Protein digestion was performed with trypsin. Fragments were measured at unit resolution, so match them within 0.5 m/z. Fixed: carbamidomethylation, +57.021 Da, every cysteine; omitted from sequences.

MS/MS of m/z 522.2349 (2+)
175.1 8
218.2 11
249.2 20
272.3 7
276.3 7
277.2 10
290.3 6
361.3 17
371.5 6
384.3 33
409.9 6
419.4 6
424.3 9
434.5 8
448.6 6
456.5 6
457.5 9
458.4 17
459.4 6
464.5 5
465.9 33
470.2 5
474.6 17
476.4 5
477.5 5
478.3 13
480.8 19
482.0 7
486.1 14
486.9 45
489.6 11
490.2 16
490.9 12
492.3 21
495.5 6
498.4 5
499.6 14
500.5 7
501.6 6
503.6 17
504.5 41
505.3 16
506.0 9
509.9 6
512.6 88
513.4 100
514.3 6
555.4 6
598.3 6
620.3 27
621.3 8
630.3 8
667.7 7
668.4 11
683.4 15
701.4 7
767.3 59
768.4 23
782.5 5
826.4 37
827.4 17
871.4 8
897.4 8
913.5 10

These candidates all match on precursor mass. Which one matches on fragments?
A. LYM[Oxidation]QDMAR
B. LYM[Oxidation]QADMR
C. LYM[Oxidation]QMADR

Option C, LYM[Oxidation]QMADR. Matched b and y ions: 9 for A, 8 for B and 11 for C.

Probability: 99%
Identified fragments: 175.1 = y1 | 249.2 = a2 | 272.3 = y2-18 | 277.2 = b2 | 290.3 = y2 | 361.3 = y3 | 384.3 = y6^2 | 424.3 = b3 | 465.9 = y7^2 | 492.3 = y4 | 513.4 = precursor-18^2 | 620.3 = y5 | 621.3 = y5 13C | 683.4 = b5 | 767.3 = y6 | 768.4 = y6 13C | 913.5 = y7-17